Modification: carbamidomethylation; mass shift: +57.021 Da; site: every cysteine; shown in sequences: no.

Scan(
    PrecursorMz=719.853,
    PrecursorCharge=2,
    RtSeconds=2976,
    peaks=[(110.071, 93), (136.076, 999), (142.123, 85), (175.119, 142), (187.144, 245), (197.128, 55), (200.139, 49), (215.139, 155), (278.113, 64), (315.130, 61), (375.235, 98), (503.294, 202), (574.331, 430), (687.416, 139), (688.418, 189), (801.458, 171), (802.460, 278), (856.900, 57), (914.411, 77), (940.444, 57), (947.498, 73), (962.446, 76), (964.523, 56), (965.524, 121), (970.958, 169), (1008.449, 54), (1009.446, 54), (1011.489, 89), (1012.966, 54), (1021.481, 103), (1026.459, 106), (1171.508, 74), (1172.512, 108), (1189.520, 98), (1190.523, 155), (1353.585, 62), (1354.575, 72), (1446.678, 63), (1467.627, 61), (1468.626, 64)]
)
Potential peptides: {"DAAGIAM(ox)EAIAYAR": "high, 90%"}
Mods: oxidation on M7
Intensity explained: 27%
Assigned peaks: imm(Y) (136.076), y1 (175.119), b4 (315.130), y8 (940.444), y9-CH4SO (947.498), y9 (1011.489)

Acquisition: The sample derives from Scophthalmus maximus. Protease: trypsin. For these measurements the instrument was Q Exactive HF and fragmentation was done by HCD.